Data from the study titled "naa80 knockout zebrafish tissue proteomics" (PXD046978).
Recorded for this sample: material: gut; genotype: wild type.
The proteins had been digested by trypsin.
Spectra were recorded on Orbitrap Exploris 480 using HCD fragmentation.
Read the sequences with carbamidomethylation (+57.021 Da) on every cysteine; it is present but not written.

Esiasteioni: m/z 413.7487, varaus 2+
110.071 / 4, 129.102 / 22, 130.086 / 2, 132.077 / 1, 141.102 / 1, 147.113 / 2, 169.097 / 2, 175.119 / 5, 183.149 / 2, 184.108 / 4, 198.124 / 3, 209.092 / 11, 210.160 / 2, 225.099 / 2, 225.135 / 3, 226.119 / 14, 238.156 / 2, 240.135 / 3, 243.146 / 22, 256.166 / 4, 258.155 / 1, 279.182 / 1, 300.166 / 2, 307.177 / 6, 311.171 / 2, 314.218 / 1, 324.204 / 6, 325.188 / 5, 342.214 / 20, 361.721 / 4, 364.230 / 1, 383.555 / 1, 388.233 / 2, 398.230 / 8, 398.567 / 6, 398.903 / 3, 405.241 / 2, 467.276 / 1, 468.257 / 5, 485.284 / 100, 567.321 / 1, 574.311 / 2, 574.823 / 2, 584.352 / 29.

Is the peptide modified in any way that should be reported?
No modification to report.

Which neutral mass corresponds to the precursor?
825.483 Da, calculated as (m/z − 1.00728) × 2.

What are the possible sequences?
NKVPAAAR 98%

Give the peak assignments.
175.119 (y1) | 388.233 (y4) | 485.284 (y5) | 584.352 (y6) | 243.146 (b2) | 342.214 (b3) | 300.166 (y3-NH3) | 468.257 (y5-NH3) | 567.321 (y6-NH3) | 225.135 (b2-H2O) | 226.119 (b2-NH3) | 324.204 (b3-H2O) | 325.188 (b3-NH3) | 314.218 (a3) | 141.102 (internal PA-CO) | 169.097 (internal PA) | 240.135 (internal PAA) | 311.171 (internal PAAA)

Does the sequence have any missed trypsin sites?
1; cleavage was missed after K2.

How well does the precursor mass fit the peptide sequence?
The error is +0.9 ppm, given a calculated m/z of 413.7483.